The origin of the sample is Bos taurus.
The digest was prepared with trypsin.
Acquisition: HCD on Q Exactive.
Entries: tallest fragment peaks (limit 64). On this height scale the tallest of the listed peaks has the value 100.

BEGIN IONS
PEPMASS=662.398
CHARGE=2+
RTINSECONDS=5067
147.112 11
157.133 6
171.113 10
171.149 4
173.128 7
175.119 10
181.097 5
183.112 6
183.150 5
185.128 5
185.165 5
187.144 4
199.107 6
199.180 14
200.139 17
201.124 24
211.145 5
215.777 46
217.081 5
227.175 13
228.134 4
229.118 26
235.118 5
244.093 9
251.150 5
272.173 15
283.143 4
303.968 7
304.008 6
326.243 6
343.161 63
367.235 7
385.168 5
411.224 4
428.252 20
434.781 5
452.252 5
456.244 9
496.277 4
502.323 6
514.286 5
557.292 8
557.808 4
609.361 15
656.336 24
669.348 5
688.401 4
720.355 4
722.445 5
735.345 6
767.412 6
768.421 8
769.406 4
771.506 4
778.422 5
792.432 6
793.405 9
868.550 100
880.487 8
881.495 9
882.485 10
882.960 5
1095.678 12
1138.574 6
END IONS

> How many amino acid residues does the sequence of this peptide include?
12 residues in total.

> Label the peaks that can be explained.
147.11: y1, 201.12: a2, 229.12: b2, 343.16: b3, 367.24: int(PAVV), 428.25: a4, 434.78: y8(2+), 456.24: b4, 502.32: y4, 609.36: int(PAVVIE), 868.55: y8, 1095.68: y10

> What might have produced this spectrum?
#1 VENIPAVVIEIK [99%]

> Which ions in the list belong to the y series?
y1, y4, y8 and y10.

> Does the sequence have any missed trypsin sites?
Missed cleavages: none.

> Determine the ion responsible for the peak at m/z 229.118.
The identity of the m/z 229.118 peak is b2: the first 2 residues (VE), charge 1+.

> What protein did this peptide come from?
Solute carrier family 30 member 1 (SLC30A1, E1BN60), residues 484 to 495.